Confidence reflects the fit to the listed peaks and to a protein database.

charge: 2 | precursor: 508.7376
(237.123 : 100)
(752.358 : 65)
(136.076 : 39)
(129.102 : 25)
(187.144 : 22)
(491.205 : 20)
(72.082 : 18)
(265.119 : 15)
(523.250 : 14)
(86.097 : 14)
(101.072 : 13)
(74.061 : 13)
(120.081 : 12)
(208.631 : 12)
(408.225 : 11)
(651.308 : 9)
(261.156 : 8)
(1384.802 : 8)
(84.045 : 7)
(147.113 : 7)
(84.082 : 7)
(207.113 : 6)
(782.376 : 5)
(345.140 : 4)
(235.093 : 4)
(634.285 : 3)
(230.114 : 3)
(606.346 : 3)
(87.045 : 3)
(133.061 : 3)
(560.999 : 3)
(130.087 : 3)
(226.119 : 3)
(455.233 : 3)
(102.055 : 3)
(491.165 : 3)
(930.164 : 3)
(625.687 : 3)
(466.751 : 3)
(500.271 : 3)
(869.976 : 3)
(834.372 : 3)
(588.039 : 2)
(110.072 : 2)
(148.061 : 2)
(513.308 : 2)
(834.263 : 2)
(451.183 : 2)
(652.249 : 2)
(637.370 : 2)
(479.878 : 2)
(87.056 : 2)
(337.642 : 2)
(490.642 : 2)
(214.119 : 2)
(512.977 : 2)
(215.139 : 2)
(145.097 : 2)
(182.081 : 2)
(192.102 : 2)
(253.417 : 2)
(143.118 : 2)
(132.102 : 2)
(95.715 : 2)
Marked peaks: 74.06 a1; 84.05 immonium Q-NH3; 84.08 immonium K-NH3; 87.06 immonium N; 101.07 immonium Q; 120.08 immonium F; 129.10 y1-H2O; 130.09 y1-NH3; 136.08 immonium Y; 147.11 y1; 230.11 internal TQ; 237.12 a2; 261.16 y2; 265.12 b2; 345.14 internal TQD; 408.23 y3; 523.25 y4; 634.29 y5-NH3; 651.31 y5; 752.36 y6
Rank 1: TYTQDFNK
Probability correct: 99%
Mods: none | Molecular formula: C45H65N11O16 | Error: -0.4 ppm | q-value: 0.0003 | From protein: Calcitonin (CALCA, P01258) | Organism: Homo sapiens

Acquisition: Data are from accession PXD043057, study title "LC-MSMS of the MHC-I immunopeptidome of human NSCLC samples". Sample organism: Homo sapiens. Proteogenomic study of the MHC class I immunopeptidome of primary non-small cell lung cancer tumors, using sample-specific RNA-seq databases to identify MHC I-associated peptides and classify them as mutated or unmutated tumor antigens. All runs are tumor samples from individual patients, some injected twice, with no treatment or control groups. Recorded for this sample: material: lung tumor tissue; clinical group: non-small cell lung carcinoma; extract: MHC class I immunoprecipitation (W6/32), eluted peptides. The peptides were analyzed without enzymatic digestion. Analysis was carried out on orbitrap.